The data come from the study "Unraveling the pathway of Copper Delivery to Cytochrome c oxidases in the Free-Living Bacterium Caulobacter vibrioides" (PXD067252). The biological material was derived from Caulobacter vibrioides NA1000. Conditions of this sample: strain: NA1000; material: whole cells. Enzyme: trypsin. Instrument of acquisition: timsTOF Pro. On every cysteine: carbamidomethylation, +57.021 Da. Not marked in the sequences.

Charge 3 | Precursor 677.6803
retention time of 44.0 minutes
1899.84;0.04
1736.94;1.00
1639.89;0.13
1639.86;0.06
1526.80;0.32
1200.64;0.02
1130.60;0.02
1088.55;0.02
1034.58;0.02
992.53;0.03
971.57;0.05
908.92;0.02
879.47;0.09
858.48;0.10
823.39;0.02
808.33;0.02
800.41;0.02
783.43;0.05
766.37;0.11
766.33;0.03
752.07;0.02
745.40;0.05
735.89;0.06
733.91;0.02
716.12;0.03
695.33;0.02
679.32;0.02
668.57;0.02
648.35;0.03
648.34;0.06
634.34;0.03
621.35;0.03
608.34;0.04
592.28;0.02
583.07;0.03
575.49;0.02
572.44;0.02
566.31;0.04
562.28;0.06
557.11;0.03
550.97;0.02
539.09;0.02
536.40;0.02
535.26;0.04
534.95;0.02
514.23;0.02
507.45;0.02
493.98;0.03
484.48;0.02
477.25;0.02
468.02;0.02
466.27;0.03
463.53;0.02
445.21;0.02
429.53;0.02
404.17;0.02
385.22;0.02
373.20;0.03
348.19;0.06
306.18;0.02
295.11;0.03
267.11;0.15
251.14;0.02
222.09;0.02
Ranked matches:
1. MYPLGPTAAHLIGFVDSGGK, very likely, 90%
Mods: none
Calculated monoisotopic mass: 2030.0295 Da
Error: -5.1 ppm
Explained intensity: 58%
Bond coverage: 9 of 19
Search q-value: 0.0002
Source protein: Probable peptidoglycan D,D-transpeptidase FtsI (ftsI, B8H0A0)
Species: Caulobacter vibrioides
Precursor neutral mass: 2030.019 Da
Labelled peaks:
a2 267.11
b2 295.11
y4 348.19
y5-H2O 445.21
int(PLGPT) 466.27
y6 562.28
y8 766.37
y9 879.47
y10 992.53
y12 1200.64
y16 1526.80
y17 1639.89
y18 1736.94